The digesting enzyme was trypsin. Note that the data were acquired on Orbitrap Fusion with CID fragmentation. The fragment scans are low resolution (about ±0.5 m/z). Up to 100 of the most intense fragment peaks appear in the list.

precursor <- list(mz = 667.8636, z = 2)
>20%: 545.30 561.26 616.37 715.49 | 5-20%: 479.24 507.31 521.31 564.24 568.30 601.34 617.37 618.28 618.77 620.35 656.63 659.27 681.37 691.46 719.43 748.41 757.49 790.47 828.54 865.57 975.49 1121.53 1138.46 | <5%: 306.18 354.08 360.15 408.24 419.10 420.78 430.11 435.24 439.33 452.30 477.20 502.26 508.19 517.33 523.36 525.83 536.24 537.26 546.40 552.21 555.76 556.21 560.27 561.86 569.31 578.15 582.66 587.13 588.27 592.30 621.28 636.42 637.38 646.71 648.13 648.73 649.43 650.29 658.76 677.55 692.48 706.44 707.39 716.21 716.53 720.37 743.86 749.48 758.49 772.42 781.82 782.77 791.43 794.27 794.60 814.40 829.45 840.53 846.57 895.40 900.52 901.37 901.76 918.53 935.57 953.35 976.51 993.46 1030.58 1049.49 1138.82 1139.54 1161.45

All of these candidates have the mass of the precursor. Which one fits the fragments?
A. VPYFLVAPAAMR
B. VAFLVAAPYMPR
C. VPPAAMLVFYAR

Final answer: A, VPYFLVAPAAMR. b and y ions with a match: 14 for A, 4 for B and 5 for C.

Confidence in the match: 99%
Marked peaks: [(306.18, "y2"), (479.24, "a4"), (507.31, "b4"), (508.19, "b4 iso1"), (545.30, "y5"), (546.40, "y5 iso1"), (616.37, "y6"), (617.37, "y6 iso1"), (620.35, "b5"), (621.28, "b5 iso1"), (691.46, "a6"), (715.49, "y7"), (719.43, "b6"), (720.37, "b6 iso1"), (772.42, "b7-H2O"), (790.47, "b7"), (791.43, "b7 iso1"), (828.54, "y8"), (829.45, "y8 iso1"), (975.49, "y9"), (976.51, "y9 iso1"), (1121.53, "y10-NH3")]